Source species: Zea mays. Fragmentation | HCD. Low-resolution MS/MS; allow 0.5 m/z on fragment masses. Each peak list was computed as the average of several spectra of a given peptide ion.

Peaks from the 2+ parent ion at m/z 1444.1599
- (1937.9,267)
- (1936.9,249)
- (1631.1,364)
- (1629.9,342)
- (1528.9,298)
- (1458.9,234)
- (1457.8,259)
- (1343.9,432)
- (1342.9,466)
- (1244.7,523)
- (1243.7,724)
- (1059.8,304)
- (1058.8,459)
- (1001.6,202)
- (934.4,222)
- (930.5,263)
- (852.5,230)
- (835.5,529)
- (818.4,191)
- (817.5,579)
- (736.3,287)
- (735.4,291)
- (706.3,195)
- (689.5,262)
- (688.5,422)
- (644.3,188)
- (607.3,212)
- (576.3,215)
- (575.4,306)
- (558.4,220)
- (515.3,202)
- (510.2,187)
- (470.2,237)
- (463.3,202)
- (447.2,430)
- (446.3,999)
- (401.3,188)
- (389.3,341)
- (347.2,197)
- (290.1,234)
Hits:
* ENYGC(cam)EVVC(cam)FTADVGQGAIELEGLEK (prob. 0.99)
Modified residues: carbamidomethylation on C5 and carbamidomethylation on C9
Theoretical neutral mass: 2886.3052 Da
Explained intensity: 77%
Bond coverage: 15 of 25
Order not fixed by the main ion series: E1-V7, C9-F10, G15-Q16, L24-K26
Ions assigned: 389.3 y3, 446.3 y4, 558.4 y5-NH3, 575.4 y5, 607.3 b5-NH3, 688.5 y6, 735.4 b6-H2O, 817.5 y7, 818.4 y7 M+1, 835.5 b7-NH3, 852.5 b7, 930.5 y8, 934.4 b8-NH3, 1001.6 y9, 1058.8 y10, 1059.8 y10 M+1, 1243.7 y12, 1244.7 y12 M+1, 1342.9 y13, 1343.9 y13 M+1, 1457.8 y14, 1458.9 y14 M+1, 1528.9 y15, 1629.9 y16, 1631.1 y16 M+1, 1936.9 y18, 1937.9 y18 M+1